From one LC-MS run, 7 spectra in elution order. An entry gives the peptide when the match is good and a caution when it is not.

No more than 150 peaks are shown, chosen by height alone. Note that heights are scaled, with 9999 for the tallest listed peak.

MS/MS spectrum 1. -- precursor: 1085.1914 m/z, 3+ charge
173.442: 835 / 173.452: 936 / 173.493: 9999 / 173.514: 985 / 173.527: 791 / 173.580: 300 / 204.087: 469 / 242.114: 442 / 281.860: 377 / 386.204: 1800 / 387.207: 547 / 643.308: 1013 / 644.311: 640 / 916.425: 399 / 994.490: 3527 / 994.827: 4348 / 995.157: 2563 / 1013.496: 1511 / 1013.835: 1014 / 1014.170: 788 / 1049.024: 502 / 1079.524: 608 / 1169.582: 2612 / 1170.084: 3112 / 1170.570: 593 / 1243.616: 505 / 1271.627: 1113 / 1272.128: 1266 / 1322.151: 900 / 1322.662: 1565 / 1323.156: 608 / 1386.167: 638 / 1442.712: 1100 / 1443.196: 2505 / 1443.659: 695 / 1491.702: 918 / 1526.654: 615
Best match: GSAGPP(ox)GATGFP(ox)GAAGRVGPPGPSGNAGPP(ox)GP(ox)P(ox)GPAGK, outside chance / GSAGPP(ox)GATGFP(ox)GAAGRVGP(ox)P(ox)GPSGNAGPPGPP(ox)GPAGK, outside chance / GSAGPP(ox)GATGFP(ox)GAAGRVGP(ox)PGPSGNAGPP(ox)GPP(ox)GPAGK, outside chance / GSAGPP(ox)GATGFP(ox)GAAGRVGPP(ox)GPSGNAGPPGP(ox)P(ox)GPAGK, outside chance
Fragment annotation (first sequence):
mz,ion
242.114,P(ox)GA internal
916.425,b11
1013.496,y23++
1049.024,y24++
1079.524,p-NH3+++
1169.582,y27++
1170.084,y27++ 13C
1271.627,b30++
1272.128,b30++ 13C
1322.151,y30++
1322.662,y30++ 13C
1323.156,y30++ 13C2
1386.167,y32++
1442.712,y33++

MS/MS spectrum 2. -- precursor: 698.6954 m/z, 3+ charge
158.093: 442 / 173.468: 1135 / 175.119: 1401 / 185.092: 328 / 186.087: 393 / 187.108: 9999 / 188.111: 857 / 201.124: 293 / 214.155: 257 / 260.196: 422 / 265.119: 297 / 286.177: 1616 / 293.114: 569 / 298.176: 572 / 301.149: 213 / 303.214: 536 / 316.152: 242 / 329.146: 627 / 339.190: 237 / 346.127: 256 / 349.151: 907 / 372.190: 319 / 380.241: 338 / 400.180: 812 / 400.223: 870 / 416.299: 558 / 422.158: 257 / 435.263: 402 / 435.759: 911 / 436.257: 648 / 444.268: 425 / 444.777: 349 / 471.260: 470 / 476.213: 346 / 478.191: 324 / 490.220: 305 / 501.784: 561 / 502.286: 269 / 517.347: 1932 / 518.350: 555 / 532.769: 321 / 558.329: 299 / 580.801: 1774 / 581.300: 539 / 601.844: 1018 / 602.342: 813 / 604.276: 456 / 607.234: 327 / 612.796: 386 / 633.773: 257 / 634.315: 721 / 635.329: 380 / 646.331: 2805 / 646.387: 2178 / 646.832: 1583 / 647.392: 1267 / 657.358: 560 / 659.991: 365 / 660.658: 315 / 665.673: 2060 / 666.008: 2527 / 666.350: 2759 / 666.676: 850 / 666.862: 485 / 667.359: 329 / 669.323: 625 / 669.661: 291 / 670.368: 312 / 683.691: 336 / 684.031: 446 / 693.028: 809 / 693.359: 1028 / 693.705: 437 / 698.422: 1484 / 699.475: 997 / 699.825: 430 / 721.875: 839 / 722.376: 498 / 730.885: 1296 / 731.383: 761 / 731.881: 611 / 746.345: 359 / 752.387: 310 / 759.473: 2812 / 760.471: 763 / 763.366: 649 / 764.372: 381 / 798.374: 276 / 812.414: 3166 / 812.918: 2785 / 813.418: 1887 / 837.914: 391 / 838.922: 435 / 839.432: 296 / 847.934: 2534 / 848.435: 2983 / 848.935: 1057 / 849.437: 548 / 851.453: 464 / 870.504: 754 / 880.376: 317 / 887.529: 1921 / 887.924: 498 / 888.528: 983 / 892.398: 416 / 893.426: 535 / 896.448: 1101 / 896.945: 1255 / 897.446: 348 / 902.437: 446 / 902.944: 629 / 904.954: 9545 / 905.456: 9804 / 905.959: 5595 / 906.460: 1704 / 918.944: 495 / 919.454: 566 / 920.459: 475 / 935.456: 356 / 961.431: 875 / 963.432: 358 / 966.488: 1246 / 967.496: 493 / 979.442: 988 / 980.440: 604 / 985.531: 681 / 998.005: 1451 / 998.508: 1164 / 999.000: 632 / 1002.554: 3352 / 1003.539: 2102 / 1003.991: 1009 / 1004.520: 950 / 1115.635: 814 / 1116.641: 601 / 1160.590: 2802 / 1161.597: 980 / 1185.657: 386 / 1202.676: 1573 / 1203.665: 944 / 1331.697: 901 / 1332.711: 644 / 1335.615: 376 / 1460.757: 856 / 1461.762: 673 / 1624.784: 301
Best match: VK(cm)NAYEESLDQLETLKR, favoured
Fragment annotation:
mz,ion
158.093,y1-NH3
175.119,y1
186.087,NA internal
201.124,SL internal
265.119,YE-CO internal
286.177,b2
293.114,YE internal
301.149,K(cm)N internal
303.214,y2
316.152,SLD internal
346.127,EES internal
349.151,NAY internal
372.190,K(cm)NA internal
380.241,y6++
400.223,b3
416.299,y3
422.158,YEE internal
435.263,y7-H2O++
435.759,y7-NH3++
436.257,y7-NH3++ 13C
444.268,y7++
471.260,b4
478.191,NAYE internal
490.220,b8++
501.784,y8++
502.286,y8++ 13C
517.347,y4
518.350,y4 13C
558.329,y9++
601.844,y10++
602.342,y10++ 13C
604.276,b10++
634.315,b5
646.387,y5
647.392,y5 13C
657.358,y11-H2O++
665.673,y16+++
666.008,y16+++ 13C
693.028,p-NH3+++
693.359,p-NH3+++ 13C
721.875,y12-H2O++
722.376,y12-H2O++ 13C
730.885,y12++
731.383,y12++ 13C
731.881,y12++ 13C2
746.345,b6-NH3
759.473,y6
760.471,y6 13C
763.366,b6
764.372,b6 13C
812.414,y13++
812.918,y13++ 13C
813.418,y13++ 13C2
838.922,y14-H2O++
847.934,y14++
848.435,y14++ 13C
848.935,y14++ 13C2
849.437,y14++ 13C3
870.504,y7-NH3
887.529,y7
887.924,b15-NH3++
888.528,y7 13C
892.398,b7
896.448,b15++
896.945,b15++ 13C
897.446,b15++ 13C2
904.954,y15++
905.456,y15++ 13C
905.959,y15++ 13C2
906.460,y15++ 13C3
961.431,b8-H2O
979.442,b8
980.440,b8 13C
985.531,y8-NH3
998.005,y16++
998.508,y16++ 13C
1002.554,y8
1115.635,y9
1116.641,y9 13C
1185.657,y10-NH3
1202.676,y10
1331.697,y11
1332.711,y11 13C
1335.615,b11
1460.757,y12
1461.762,y12 13C

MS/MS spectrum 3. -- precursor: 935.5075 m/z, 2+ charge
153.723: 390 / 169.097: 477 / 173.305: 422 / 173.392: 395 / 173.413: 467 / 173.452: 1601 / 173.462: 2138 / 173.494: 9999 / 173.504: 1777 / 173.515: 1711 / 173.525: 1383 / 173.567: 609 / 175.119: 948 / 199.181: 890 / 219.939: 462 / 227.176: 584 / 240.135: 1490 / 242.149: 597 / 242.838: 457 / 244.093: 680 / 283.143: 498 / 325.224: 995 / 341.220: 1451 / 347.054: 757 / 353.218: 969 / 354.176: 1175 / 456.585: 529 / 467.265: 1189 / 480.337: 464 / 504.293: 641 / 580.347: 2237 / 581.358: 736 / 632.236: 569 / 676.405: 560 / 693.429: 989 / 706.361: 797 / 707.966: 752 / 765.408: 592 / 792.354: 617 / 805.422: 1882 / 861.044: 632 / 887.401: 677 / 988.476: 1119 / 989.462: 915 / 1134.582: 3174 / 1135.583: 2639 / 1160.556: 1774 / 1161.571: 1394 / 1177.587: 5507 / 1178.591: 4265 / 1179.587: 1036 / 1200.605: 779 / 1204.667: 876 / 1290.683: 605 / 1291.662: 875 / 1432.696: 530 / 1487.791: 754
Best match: ILNPAAIPEGQ(deam)FIDSRK, uncertain / ILNPAAIPEGQFIDSR(cit)K, outside chance
Fragment annotation (first sequence):
mz,ion
199.181,a2
227.176,b2
240.135,PAA internal
283.143,NPA internal
341.220,b3
353.218,PAAI internal
354.176,NPAA internal
580.347,b6
676.405,b7-NH3
693.429,b7
765.408,y14++
1160.556,y10-NH3
1177.587,y10
1178.591,y10 13C
1179.587,y10 13C2
1290.683,y11

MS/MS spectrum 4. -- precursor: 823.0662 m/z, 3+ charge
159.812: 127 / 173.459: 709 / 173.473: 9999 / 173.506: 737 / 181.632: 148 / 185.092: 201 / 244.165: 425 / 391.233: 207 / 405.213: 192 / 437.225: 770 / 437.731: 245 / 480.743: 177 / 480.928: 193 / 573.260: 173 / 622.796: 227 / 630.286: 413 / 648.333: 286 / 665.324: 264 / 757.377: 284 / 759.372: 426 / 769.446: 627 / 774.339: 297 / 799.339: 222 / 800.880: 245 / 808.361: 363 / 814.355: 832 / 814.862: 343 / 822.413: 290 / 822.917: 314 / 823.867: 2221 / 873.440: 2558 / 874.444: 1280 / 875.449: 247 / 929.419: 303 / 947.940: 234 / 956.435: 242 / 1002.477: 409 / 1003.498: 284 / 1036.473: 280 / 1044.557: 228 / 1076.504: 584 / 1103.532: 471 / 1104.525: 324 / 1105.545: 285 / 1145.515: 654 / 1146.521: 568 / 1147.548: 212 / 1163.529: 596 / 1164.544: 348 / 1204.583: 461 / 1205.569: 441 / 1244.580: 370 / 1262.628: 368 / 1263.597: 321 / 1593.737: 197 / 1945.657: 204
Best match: LTIHYEN(deam)GFSVTTEPQEGAFPK isolated at M+1, probable
Cleavages seen: 11 of 21 | Order not shown by the fragments: L1-E6, N7-G8, P15-Q16, E17-A19, P21-K22
Fragment annotation:
mz,ion
244.165,y2
391.233,y3
437.225,y8++
437.731,y8++ 13C
573.260,b10-H2O++
622.796,b11-H2O++
630.286,PQEGAF internal
648.333,y6
757.377,b6
759.372,y7-NH3
873.440,y8
874.444,y8 13C
875.449,y8 13C2
929.419,b8
1002.477,y9
1076.504,b9
1103.532,y10
1145.515,b10-H2O
1146.521,b10-H2O 13C
1163.529,b10
1204.583,y11
1244.580,b11-H2O
1593.737,b14

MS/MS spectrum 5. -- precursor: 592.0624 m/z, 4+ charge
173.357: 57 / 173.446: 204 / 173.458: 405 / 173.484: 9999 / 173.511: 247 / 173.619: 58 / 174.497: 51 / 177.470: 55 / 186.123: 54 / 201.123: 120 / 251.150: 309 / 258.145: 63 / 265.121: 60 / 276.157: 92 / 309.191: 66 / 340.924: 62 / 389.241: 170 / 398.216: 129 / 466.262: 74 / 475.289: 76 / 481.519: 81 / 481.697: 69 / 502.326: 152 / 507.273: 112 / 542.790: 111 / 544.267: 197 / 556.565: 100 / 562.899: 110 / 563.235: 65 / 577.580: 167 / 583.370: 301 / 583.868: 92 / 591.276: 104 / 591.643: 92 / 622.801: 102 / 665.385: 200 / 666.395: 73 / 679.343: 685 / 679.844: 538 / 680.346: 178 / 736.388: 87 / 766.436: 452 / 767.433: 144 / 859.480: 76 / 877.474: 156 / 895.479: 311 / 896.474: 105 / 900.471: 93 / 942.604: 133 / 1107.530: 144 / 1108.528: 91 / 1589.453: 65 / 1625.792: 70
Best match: IHFGTTGK(cm)LASADIETYLLEK, favoured
Fragment annotation:
mz,ion
251.150,b2
258.145,y2-H2O
276.157,y2
389.241,y3
398.216,b3
502.326,y4
507.273,b9++
542.790,b10++
665.385,y5
679.343,b13++
679.844,b13++ 13C
680.346,b13++ 13C2
766.436,y6
767.433,y6 13C
877.474,y7-H2O
895.479,y7
896.474,y7 13C
900.471,b8

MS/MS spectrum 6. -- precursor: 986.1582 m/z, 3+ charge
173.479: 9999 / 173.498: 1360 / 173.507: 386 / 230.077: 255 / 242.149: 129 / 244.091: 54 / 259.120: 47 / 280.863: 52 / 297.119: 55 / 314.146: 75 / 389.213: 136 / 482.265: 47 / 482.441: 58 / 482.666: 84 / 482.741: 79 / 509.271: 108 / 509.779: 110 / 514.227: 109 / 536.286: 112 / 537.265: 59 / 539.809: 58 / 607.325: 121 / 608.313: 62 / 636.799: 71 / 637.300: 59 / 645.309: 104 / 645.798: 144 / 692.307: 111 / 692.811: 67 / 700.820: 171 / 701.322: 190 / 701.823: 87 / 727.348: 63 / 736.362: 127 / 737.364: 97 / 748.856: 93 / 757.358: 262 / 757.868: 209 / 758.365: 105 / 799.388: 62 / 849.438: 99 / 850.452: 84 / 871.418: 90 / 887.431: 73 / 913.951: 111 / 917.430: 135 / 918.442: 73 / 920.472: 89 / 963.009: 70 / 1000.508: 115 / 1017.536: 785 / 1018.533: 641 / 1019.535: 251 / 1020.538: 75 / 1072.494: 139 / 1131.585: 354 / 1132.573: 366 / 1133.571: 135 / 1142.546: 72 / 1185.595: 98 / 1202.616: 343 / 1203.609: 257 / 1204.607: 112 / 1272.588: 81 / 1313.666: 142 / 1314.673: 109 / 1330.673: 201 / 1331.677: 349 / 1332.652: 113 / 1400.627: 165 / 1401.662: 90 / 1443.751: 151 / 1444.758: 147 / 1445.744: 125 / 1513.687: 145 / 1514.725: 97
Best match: DNVNAN(deam)KGTLEDQIIQANPALEAFGNAK, outside chance / DNVNANKGTLEDQ(deam)IIQANPALEAFGNAK, outside chance
Fragment annotation (first sequence):
mz,ion
230.077,b2
314.146,QAN internal
389.213,y4
509.271,y10++
514.227,b5
536.286,y5
607.325,y6
636.799,b12++
637.300,b12++ 13C
692.307,b13-NH3++
692.811,b13-NH3++ 13C
700.820,b13++
701.322,b13++ 13C
701.823,b13++ 13C2
736.362,y7
737.364,y7 13C
748.856,b14-NH3++
757.358,b7
758.365,b7 13C
849.438,y8
920.472,y9
1000.508,y10-NH3
1017.536,y10
1018.533,y10 13C
1019.535,y10 13C2
1020.538,y10 13C3
1131.585,y11
1185.595,y12-NH3
1202.616,y12
1203.609,y12 13C
1204.607,y12 13C2
1272.588,b12
1313.666,y13-NH3
1314.673,y13-NH3 13C
1330.673,y13
1400.627,b13
1443.751,y14
1444.758,y14 13C
1513.687,b14

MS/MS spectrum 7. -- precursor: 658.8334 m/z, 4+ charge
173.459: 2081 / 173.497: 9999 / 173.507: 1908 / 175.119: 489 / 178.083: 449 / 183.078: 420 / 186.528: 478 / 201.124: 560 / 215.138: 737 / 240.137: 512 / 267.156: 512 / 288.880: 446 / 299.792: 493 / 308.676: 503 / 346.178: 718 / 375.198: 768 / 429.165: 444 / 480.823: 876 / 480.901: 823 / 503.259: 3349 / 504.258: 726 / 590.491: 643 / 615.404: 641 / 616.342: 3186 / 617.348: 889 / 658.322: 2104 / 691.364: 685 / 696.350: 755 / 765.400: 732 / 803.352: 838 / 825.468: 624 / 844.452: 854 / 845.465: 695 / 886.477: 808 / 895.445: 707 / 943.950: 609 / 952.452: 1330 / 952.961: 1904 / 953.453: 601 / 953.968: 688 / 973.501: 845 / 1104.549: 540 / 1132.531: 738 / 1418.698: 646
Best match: K(cm)KLETDISQIQGEMEDIIQEAR, outside chance / KK(cm)LETDISQIQGEMEDIIQEAR, outside chance
Fragment annotation (first sequence):
mz,ion
175.119,y1
308.676,y5++
375.198,y3
503.259,y4
504.258,y4 13C
616.342,y5
617.348,y5 13C
691.364,b12-H2O++
844.452,y7
943.950,b16-NH3++
952.452,b16++
952.961,b16++ 13C
1104.549,y9

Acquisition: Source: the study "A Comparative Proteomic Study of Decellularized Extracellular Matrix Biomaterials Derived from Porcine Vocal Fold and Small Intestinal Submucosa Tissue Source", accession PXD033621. Sample origin: Sus scrofa. Digested with trypsin. Mass spectrometer: Orbitrap Fusion.